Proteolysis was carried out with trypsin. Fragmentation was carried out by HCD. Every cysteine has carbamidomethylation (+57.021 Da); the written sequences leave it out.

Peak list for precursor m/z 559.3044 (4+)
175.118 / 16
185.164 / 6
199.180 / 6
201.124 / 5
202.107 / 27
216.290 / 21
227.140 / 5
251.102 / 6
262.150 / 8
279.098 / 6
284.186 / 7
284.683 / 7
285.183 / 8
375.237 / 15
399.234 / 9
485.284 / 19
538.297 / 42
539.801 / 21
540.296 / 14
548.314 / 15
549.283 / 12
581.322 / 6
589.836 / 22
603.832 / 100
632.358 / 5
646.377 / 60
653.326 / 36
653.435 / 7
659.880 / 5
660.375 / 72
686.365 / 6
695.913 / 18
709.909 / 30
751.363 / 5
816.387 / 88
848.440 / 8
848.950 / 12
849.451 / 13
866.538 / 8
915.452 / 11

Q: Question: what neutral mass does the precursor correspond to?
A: First m/z − 1.00728, then × 4: 2233.188 Da.

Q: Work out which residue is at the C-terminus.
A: Arginine [R].

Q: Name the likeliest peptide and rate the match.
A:
1. RLEPSERPLQIVYDYLSR | 99%

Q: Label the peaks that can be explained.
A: [(175.118, "y1"), (262.150, "y2"), (375.237, "y3"), (538.297, "y4"), (653.326, "y5"), (816.387, "y6"), (915.452, "y7"), (399.234, "b3"), (539.801, "b9^2"), (603.832, "b10^2"), (660.375, "b11^2"), (709.909, "b12^2"), (848.950, "b14^2"), (201.124, "internal-LS"), (251.102, "internal-YD-CO"), (279.098, "internal-YD"), (849.451, "b14^2 iso1")]

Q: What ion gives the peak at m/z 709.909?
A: The ion b12^2 accounts for m/z 709.909: the first 12 residues (RLEPSERPLQIV), charge 2+.

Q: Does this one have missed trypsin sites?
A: The peptide has 1, after R1.

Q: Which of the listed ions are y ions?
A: y1, y2, y3, y4, y5, y6 and y7.